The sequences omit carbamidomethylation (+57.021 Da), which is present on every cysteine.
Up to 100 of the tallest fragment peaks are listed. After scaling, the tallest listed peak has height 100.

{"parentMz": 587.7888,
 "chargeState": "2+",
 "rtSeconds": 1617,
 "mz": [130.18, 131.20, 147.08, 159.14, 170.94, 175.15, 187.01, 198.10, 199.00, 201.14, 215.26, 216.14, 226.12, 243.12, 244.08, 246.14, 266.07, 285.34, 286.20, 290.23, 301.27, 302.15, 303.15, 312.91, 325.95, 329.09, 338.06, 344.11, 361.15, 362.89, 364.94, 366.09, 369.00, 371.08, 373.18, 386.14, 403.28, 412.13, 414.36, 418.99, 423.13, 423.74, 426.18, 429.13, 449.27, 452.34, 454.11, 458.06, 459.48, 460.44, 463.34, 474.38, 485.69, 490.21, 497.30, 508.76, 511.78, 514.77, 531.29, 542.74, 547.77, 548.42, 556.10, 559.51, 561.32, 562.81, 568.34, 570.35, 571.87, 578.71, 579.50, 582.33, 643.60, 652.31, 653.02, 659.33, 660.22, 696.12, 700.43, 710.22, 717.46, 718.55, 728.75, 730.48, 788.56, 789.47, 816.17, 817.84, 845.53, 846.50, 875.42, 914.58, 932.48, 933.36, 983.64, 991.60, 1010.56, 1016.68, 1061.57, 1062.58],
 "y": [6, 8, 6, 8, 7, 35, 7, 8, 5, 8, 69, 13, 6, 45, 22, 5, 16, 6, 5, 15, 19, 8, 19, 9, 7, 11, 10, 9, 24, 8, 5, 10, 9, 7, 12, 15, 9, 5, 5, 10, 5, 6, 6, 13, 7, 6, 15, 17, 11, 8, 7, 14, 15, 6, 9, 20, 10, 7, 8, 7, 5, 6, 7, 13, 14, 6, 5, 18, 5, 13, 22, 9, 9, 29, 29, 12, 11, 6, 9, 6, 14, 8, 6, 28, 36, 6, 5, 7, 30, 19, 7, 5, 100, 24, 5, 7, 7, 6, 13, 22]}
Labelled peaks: 932.48 (y9); 215.26 (a2); 243.12 (b2); 788.56 (y7); 175.15 (y1); 933.36 (y9 M+1); 361.15 (y3); 458.06 (b5 or y9-18^2); 290.23 (y2); 717.46 (y6); 474.38 (y4); 1061.57 (y10); 578.71 (prec-18^2); 344.11 (y3-17); 531.29 (y10^2); 718.55 (y6 M+1); 875.42 (y8); 789.47 (y7 M+1); 568.34 (b6-18); 914.58 (y9-18)
Call: IEGSAQDIADR
ID confidence: 99%
Competing matches: n/a
Formula: C47H79N15O20; Precursor error: +0.4 ppm; Explained intensity: 36%; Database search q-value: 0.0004; Order not fixed by the main ion series: Q6-D7

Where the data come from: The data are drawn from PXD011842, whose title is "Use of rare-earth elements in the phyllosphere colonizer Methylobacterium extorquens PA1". Sampled organism(s): Methylorubrum extorquens PA1. Sample conditions: strain: PA1; material: bacterial cells. Digested with trypsin. Precursors were fragmented using HCD; instrument: Orbitrap Fusion. Expect fragment mass errors of up to 0.5 m/z.